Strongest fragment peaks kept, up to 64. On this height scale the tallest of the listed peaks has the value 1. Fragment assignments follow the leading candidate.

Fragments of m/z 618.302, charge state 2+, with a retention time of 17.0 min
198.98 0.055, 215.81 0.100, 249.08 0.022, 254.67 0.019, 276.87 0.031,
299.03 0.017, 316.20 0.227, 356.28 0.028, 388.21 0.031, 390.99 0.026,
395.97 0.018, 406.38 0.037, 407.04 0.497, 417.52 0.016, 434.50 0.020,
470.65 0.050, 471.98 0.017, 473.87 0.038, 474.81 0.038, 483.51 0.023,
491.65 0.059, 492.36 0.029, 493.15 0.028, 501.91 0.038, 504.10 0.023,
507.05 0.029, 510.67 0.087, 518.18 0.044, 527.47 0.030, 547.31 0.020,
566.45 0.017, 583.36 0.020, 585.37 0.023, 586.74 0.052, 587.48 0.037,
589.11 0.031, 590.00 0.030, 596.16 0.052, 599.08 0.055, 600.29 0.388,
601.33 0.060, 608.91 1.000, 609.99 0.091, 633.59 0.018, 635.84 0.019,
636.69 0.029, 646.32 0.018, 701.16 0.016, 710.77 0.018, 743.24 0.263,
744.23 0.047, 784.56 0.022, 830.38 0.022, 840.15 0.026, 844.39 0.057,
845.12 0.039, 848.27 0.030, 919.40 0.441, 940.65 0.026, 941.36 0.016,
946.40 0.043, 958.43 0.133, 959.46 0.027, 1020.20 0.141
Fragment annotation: y4+ = 507.05, y8+ = 919.40, y9+ +T = 1020.20, y9++ = 510.67, b2+ +NT = 215.81, b2-NH3+ = 198.98, b6-NH3+ = 599.08, parent-H2O++ = 608.91
Sequences that fit:
- NTTPDSITMQK | 0.85
Chemical formula: C50H86N14O20S
Theoretical neutral mass: 1234.5864 Da
Intensity explained: 38%
Bond coverage: 3 of 10
Source protein: UDP-N-acetylmuramyl-tripeptide synthetase (murE, A0A2T5IMI4)
Residues: 154-164
Organism: Trichococcus patagoniensis

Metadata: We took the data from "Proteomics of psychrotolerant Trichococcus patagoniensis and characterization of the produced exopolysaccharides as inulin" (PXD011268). In terms of species, the sample is from Trichococcus patagoniensis. Digested with trypsin. Precursors were fragmented using CID; instrument: LTQ Orbitrap. The fragment scans are low resolution (about ±0.5 m/z).